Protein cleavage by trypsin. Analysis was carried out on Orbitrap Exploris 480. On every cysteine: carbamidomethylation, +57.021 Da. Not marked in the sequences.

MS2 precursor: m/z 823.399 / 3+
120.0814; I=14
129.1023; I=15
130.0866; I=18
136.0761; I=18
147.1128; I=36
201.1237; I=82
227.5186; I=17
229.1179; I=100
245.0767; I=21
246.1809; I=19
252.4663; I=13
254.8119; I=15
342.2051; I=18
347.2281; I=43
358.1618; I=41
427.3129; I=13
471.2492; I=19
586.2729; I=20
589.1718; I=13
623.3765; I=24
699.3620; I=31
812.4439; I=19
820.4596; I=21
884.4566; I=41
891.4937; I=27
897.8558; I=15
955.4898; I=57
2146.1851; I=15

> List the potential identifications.
1) DLLDELLENDDDLANM[Oxidation]YLTVK | almost certain

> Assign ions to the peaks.
b2 at 229.1179; a2 at 201.1237; y8 at 955.4898; y3 at 347.2281; y7 at 884.4566; internal LDE at 358.1618; y1 at 147.1128; b6 at 699.3620; y8-CH4SO at 891.4937; y5 at 623.3765; internal DE at 245.0767; y7-CH4SO at 820.4596; b5 at 586.2729; y2 at 246.1809; b7 at 812.4439; b3 at 342.2051; Y immonium at 136.0761; y1-NH3 at 130.0866; y1-H2O at 129.1023

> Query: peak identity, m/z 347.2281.
The signal at m/z 347.2281 is annotated y3: the last 3 residues (TVK), charge 1+.